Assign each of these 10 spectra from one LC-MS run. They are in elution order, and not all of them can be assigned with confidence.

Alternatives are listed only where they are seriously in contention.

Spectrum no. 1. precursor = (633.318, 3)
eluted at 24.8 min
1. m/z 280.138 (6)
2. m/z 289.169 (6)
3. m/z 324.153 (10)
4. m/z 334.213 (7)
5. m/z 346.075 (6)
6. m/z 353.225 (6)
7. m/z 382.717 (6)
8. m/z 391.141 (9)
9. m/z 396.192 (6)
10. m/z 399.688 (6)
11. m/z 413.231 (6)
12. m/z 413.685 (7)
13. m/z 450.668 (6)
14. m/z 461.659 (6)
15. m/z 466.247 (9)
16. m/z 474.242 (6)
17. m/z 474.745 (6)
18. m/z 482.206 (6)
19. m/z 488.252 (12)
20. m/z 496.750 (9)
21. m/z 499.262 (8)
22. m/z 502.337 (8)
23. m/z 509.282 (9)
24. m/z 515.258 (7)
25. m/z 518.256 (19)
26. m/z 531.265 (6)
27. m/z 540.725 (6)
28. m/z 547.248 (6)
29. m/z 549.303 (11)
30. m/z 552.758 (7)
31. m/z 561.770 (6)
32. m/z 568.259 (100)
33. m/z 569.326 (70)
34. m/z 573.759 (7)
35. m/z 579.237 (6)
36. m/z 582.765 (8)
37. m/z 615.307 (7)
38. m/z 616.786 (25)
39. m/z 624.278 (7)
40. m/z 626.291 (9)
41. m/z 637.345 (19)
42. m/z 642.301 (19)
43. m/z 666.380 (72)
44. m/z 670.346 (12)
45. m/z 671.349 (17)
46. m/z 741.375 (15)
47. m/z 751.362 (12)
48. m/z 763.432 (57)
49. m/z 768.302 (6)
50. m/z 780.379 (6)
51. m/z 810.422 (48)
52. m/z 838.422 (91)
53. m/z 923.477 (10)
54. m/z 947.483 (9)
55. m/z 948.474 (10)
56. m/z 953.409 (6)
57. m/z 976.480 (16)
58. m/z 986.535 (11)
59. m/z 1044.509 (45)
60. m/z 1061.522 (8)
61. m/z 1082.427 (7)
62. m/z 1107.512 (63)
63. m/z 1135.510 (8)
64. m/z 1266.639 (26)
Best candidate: RPVC(cam)EPVHC(cam)PPPPEVK
ID confidence: high
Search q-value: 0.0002
Matched peaks: 324.153 internal PPE, 353.225 b3, 518.256 internal PPPPE, 568.259 b9++, 569.326 y5, 616.786 b10++, 642.301 b5, 666.380 y6, 763.432 y7, 810.422 a7, 838.422 b7, 1107.512 a9, 1135.510 b9

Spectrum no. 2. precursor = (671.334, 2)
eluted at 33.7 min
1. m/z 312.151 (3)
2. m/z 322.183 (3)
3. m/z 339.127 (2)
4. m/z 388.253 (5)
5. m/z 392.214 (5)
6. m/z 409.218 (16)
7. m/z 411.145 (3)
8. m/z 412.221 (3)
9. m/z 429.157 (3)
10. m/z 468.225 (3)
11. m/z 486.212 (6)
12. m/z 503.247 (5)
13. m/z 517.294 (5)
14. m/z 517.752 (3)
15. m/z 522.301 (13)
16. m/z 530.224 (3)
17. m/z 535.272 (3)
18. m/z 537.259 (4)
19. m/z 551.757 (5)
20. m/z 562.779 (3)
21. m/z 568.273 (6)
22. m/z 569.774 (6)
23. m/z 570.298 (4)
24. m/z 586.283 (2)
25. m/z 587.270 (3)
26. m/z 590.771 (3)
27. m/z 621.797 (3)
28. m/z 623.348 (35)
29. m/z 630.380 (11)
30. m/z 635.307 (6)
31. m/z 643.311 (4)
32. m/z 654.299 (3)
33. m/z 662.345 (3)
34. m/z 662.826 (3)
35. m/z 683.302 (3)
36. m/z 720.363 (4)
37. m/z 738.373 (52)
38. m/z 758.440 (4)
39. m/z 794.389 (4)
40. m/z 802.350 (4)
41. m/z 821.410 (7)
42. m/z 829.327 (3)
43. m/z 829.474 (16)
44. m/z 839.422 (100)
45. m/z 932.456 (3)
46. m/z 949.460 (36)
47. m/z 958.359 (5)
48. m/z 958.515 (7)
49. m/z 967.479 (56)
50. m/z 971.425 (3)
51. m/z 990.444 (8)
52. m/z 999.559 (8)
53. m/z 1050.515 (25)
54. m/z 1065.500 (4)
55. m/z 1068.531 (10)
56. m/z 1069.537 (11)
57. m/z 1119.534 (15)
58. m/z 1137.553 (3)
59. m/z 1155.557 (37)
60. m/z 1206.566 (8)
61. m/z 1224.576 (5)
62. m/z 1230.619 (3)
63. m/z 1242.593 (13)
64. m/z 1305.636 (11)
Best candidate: VSSTQTDTISFR
ID confidence: very high
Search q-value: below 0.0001
Matched peaks: 322.183 y2, 409.218 y3, 486.212 b5-NH3, 503.247 b5, 522.301 y4, 569.774 y10-NH3++, 586.283 b6-H2O, 587.270 b6-NH3, 621.797 y11++, 623.348 y5, 662.826 prec-NH3++, 720.363 y6-H2O, 738.373 y6, 802.350 b8-H2O, 821.410 y7-H2O, 839.422 y7, 949.460 y8-H2O, 967.479 y8, 1050.515 y9-H2O, 1068.531 y9, 1069.537 y9 isotope, 1137.553 y10-H2O, 1155.557 y10, 1224.576 y11-H2O, 1242.593 y11

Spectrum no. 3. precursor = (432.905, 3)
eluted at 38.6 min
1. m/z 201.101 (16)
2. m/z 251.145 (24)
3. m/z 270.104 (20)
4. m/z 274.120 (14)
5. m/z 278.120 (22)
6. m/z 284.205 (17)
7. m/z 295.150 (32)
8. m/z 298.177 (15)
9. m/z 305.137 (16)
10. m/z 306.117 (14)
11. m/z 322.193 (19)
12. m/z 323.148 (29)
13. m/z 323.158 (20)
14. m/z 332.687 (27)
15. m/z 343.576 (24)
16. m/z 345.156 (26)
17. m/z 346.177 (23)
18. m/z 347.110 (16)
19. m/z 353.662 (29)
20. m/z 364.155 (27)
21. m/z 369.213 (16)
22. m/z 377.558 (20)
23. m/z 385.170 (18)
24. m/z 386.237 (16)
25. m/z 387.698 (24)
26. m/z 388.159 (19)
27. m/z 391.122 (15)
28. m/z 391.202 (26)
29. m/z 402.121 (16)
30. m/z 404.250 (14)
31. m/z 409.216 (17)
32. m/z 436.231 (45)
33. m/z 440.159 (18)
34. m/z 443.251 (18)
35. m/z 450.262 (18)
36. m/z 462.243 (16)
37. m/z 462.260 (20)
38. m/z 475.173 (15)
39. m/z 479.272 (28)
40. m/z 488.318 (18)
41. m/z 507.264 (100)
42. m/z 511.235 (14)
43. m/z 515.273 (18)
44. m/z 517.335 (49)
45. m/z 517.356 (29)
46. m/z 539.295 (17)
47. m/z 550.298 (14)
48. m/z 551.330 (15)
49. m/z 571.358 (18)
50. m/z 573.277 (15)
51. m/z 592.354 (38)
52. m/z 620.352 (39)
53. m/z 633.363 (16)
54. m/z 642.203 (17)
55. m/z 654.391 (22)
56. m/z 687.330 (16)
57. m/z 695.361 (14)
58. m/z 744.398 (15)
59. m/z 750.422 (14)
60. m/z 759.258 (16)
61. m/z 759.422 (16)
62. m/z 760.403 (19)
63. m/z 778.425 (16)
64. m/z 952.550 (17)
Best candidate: C(cam)IALNAHLASVK
ID confidence: high
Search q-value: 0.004
Matched peaks: 274.120 b2, 345.156 b3, 386.237 y4-H2O, 404.250 y4, 517.335 y5, 654.391 y6, 952.550 y9

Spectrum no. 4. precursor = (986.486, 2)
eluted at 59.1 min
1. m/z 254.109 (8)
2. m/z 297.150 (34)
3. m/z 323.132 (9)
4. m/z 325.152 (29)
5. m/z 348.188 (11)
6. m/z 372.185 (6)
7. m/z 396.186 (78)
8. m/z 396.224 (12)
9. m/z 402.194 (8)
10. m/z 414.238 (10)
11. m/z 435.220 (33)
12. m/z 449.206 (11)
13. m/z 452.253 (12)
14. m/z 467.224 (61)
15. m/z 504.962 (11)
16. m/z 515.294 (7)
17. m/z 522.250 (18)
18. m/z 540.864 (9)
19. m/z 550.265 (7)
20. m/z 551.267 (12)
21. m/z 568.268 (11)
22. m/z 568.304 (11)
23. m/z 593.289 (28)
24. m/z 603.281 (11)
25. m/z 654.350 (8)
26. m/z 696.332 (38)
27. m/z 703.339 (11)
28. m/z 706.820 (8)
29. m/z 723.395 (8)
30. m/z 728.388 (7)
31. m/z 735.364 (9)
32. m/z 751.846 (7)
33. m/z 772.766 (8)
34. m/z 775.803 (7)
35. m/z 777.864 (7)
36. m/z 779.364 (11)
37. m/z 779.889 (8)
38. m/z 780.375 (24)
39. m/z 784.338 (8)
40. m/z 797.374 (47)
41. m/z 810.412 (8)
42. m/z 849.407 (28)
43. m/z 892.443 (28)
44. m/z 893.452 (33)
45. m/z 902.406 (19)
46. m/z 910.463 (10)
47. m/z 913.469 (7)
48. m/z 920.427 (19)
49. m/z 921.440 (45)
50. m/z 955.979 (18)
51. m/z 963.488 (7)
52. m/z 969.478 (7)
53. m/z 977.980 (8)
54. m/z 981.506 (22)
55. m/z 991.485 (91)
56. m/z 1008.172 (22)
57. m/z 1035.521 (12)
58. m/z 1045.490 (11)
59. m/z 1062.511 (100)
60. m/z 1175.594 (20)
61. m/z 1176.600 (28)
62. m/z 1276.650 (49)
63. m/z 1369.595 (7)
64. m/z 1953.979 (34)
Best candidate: (pyro)-QAAAAATQTIAAAQQASSSNK
ID confidence: very high
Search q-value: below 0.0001
Matched peaks: 254.109 b3, 325.152 b4, 348.188 y3, 372.185 internal AATQ, 396.186 b5, 414.238 internal QTIA, 435.220 y4, 449.206 b6-H2O, 467.224 b6, 522.250 y5, 550.265 b7-H2O, 568.268 b7, 593.289 y6, 696.332 b8, 703.339 y7-H2O, 779.364 b9-H2O, 779.889 y16-H2O++, 780.375 y16-NH3++, 797.374 b9, 849.407 y8, 892.443 b10-H2O, 893.452 b10-NH3, 910.463 b10, 920.427 y9, 963.488 b11-H2O, 977.980 prec-NH3++, 981.506 b11, 991.485 y10, 1035.521 b12-NH3, 1045.490 y11-NH3, 1062.511 y11, 1175.594 y12, 1176.600 y12 isotope, 1276.650 y13

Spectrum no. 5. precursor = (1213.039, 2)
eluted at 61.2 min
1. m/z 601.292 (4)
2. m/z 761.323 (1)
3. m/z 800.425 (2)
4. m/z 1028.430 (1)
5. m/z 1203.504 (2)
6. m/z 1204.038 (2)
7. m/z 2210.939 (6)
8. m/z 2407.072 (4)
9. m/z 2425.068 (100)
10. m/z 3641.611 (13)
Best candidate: TLGVGLC(cam)VTSC(cam)SLDSNC(cam)PNDQK
ID confidence: low
Matched peaks: 601.292 y5, 761.323 y6, 800.425 b8, 1204.038 prec-H2O++, 2210.939 y20, 2425.068 prec

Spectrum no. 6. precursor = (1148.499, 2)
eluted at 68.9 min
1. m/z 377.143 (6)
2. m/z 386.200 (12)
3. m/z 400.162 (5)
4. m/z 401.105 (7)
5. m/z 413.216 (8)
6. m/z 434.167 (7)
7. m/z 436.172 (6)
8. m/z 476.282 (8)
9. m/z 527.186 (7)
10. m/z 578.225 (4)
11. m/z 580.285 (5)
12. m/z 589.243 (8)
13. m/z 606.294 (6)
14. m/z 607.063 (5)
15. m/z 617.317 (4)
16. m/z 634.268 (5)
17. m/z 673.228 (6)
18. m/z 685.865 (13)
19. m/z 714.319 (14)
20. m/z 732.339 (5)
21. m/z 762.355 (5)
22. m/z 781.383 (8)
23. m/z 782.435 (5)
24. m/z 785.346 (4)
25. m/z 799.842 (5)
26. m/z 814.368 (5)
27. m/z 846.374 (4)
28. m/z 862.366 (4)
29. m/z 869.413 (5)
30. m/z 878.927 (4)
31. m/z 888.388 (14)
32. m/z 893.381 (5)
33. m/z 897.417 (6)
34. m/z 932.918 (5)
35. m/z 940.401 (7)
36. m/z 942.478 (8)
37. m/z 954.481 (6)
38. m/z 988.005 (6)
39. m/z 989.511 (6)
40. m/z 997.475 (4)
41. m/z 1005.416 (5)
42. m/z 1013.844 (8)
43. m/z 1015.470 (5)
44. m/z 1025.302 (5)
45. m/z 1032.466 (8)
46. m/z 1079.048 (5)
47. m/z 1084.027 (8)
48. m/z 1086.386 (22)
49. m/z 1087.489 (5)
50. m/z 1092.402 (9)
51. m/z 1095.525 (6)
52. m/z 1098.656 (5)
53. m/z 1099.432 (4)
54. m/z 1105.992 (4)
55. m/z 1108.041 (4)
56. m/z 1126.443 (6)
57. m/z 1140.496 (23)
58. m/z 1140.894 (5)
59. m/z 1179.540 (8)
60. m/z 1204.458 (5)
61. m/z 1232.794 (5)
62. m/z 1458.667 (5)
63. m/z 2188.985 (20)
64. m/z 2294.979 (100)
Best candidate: SC(cam)SVQAVNSVFNDPC(cam)YGTYK
ID confidence: high
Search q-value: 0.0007
Matched peaks: 434.167 b4, 714.319 b7-H2O, 732.339 b7, 846.374 b8, 888.388 y7, 1032.466 b10, 1099.432 y9-H2O, 1179.540 b11

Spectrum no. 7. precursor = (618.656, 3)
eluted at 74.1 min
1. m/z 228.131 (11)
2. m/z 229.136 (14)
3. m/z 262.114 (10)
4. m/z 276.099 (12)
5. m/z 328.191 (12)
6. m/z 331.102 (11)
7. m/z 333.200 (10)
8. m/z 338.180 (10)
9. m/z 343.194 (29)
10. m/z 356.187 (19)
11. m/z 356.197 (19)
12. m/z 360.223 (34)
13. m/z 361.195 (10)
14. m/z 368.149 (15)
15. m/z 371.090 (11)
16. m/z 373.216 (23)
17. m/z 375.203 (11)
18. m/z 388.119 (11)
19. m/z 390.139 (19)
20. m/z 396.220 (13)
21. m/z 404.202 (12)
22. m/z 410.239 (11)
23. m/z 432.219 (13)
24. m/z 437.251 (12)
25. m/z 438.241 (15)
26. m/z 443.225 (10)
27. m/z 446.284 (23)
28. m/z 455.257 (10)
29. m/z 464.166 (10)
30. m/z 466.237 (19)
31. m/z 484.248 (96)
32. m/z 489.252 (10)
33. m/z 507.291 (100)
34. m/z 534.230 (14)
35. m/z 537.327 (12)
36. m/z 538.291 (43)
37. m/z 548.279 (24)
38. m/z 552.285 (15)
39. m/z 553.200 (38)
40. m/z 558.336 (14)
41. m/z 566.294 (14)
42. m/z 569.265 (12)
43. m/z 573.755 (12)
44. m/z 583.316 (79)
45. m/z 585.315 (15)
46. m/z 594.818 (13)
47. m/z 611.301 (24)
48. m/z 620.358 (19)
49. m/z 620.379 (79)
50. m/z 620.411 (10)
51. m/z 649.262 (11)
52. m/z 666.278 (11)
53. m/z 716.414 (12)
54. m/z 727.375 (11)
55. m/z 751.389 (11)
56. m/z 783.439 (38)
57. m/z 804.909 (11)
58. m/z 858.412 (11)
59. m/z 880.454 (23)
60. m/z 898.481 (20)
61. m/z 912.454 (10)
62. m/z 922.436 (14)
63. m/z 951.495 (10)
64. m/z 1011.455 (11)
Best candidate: VQQQVVSGMNYIFNVK
ID confidence: very high
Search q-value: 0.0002
Matched peaks: 228.131 b2, 276.099 internal SGM, 338.180 b3-H2O, 343.194 y3-NH3, 356.197 b3, 360.223 y3, 375.203 internal IFN, 455.257 internal QQVV, 466.237 b4-H2O, 484.248 b4, 507.291 y4, 566.294 b5-NH3, 583.316 b5, 620.379 y5, 783.439 y6, 804.909 y14-H2O++, 880.454 y7-NH3

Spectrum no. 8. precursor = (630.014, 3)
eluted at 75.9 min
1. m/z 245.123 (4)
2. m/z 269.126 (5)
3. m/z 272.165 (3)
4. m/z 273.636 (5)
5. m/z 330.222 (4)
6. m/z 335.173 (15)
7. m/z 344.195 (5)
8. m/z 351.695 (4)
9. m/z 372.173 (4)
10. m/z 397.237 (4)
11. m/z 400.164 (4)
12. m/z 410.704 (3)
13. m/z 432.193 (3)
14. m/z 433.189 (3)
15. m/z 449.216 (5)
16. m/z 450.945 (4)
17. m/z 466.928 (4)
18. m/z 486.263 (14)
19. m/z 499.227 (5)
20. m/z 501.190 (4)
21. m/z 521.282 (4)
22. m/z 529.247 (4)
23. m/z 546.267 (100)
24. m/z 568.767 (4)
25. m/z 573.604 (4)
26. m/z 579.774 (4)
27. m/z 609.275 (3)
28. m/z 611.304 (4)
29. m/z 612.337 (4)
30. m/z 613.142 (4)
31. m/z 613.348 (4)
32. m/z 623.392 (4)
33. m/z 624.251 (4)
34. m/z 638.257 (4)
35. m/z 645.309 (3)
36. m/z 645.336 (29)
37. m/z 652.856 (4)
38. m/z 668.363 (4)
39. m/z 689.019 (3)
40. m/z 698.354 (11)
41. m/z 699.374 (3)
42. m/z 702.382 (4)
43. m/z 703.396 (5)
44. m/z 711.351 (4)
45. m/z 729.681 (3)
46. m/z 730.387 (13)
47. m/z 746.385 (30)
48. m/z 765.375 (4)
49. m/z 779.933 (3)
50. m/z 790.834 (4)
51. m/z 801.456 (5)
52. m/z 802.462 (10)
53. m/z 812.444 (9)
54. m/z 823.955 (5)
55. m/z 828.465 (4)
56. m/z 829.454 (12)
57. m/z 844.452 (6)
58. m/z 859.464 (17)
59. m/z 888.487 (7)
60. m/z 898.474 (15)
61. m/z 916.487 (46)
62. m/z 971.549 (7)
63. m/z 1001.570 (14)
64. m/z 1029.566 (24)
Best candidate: SIERPFVSLLTVPNGMK
ID confidence: very high
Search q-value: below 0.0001
Matched peaks: 273.636 y5++, 335.173 y3, 344.195 internal PFV, 400.164 internal PNGM, 432.193 y4-NH3, 449.216 y4, 486.263 b4, 521.282 y10-H2O++, 529.247 y5-NH3, 546.267 y5, 613.348 b11-H2O++, 645.336 y6, 730.387 b6, 746.385 y7, 779.933 y14++, 801.456 a7, 829.454 b7, 844.452 y15++, 859.464 y8, 888.487 a8, 898.474 b8-H2O, 916.487 b8, 1001.570 a9, 1029.566 b9

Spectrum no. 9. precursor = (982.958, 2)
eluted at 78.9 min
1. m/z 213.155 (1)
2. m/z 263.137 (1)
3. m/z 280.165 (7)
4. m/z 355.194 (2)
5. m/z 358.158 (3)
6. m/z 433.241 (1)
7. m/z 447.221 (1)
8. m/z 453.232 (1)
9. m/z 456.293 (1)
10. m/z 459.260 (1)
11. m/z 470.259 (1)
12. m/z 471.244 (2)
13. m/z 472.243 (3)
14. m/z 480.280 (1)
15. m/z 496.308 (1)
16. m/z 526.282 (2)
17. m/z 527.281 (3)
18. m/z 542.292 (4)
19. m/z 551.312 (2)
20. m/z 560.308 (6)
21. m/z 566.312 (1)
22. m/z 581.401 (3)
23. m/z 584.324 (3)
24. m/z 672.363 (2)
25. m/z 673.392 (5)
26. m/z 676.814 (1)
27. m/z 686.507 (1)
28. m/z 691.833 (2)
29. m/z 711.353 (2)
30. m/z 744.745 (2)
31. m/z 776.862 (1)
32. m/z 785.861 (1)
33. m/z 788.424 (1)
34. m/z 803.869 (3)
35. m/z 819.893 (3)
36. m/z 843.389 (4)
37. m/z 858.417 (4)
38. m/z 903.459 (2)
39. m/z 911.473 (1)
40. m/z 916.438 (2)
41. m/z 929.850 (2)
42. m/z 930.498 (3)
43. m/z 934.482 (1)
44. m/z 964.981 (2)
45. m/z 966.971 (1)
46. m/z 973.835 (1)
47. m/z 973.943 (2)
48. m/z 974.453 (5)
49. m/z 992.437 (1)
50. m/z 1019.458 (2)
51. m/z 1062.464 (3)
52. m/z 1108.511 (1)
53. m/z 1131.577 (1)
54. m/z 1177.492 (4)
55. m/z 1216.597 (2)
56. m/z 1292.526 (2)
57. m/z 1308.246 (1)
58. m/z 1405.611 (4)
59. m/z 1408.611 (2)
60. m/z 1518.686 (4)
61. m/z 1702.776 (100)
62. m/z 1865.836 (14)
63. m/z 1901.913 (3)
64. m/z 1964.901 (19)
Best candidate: VYPSLLDDGM(ox)FC(cam)AGYLK
ID confidence: very high
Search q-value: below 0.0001
Matched peaks: 263.137 b2, 447.221 b4, 480.280 y4, 526.282 internal PSLLD, 542.292 b5-H2O, 551.312 y5, 560.308 b5, 673.392 b6, 711.353 y6, 788.424 b7, 843.389 y15-NH3++, 858.417 y7, 903.459 b8, 973.943 prec-H2O++, 974.453 prec-NH3++, 1062.464 y9, 1177.492 y10, 1292.526 y11, 1405.611 y12, 1518.686 y13, 1702.776 y15, 1865.836 y16, 1964.901 prec

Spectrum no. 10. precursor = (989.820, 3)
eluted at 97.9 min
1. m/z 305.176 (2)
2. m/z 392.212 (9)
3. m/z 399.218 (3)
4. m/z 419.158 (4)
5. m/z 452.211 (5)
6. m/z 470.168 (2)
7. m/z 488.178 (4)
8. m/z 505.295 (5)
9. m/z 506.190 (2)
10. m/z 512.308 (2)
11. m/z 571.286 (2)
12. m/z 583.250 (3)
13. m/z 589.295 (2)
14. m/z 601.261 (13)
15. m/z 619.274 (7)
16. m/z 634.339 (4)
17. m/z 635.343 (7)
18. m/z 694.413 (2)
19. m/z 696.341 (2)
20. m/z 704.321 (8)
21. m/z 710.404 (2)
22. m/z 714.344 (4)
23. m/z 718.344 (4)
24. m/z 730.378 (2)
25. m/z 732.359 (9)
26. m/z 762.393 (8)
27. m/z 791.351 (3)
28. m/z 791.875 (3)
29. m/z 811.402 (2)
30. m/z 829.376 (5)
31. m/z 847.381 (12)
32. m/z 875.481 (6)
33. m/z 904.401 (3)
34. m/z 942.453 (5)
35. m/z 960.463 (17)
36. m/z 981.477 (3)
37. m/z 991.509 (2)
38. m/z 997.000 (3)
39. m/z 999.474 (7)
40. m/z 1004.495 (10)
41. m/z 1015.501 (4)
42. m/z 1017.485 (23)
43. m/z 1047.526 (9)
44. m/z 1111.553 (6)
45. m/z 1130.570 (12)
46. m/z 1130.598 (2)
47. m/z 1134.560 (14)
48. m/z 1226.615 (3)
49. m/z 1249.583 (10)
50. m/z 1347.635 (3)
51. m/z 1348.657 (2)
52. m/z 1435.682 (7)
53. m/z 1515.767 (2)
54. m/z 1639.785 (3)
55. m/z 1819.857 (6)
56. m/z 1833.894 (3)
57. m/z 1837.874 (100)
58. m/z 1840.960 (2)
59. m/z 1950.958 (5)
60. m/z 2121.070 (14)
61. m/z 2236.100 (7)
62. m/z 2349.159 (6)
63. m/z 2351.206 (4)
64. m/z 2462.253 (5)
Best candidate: DATMSILDIGIPTGFSVDSGDLQELSTGK
ID confidence: very high
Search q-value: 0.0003
Matched peaks: 392.212 y4, 419.158 b4, 488.178 b5-H2O, 505.295 y5, 506.190 b5, 589.295 internal PTGFSV, 601.261 b6-H2O, 619.274 b6, 634.339 y6, 714.344 b7-H2O, 718.344 y14++, 732.359 b7, 762.393 y7, 791.875 y15++, 829.376 b8-H2O, 847.381 b8, 875.481 y8, 942.453 b9-H2O, 960.463 b9, 999.474 b10-H2O, 1004.495 y20++, 1017.485 b10, 1047.526 y10, 1130.570 b11, 1134.560 y11, 1249.583 y12, 1348.657 y13, 1435.682 y14, 1639.785 y16, 1819.857 y18-H2O, 1833.894 b18, 1837.874 y18, 1950.958 y19, 2121.070 y21, 2236.100 y22, 2349.159 y23, 2462.253 y24

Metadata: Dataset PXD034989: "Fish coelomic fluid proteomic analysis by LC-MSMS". Proteolysis was carried out with trypsin. Instrument used: timsTOF Pro.